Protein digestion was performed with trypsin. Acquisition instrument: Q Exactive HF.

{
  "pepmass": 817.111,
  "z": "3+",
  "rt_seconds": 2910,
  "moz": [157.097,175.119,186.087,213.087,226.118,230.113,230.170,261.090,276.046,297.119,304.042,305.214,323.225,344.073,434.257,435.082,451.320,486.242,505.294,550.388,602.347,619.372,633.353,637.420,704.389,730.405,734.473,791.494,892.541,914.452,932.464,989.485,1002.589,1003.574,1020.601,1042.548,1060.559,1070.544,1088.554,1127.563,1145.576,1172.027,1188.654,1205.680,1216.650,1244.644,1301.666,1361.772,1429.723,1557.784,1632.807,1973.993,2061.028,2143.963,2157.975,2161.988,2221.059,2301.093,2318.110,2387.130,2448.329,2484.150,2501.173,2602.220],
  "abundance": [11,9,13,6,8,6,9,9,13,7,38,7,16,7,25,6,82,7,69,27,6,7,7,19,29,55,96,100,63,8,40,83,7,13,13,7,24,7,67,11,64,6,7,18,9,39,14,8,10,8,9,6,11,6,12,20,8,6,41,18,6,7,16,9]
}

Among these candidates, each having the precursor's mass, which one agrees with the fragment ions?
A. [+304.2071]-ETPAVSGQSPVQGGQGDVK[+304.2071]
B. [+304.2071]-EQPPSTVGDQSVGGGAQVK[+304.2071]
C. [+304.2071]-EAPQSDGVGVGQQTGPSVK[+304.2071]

C - [+304.2071]-EAPQSDGVGVGQQTGPSVK[+304.2071]. Matches among the b and y ions: 3 for A, 3 for B and 21 for C.

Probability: 99%
Explained peaks: 451.320: y1, 550.388: y2, 637.420: y3, 734.473: y4, 791.494: y5, 892.541: y6, 1020.601: y7, 1205.680: y9, 1361.772: y11, 434.257: b1, 505.294: b2, 602.347: b3, 730.405: b4, 932.464: b6, 989.485: b7, 1088.554: b8, 1145.576: b9, 1244.644: b10, 1301.666: b11, 1429.723: b12, 1557.784: b13, 1002.589: y7-H2O, 1003.574: y7-NH3, 1188.654: y9-NH3, 914.452: b6-H2O, 1070.544: b8-H2O, 1127.563: b9-H2O, 1060.559: a8, 1216.650: a10, 157.097: int. GV, 186.087: int. GQ, 226.118: int. PQ, 230.113: int. QT, 305.214: tag ion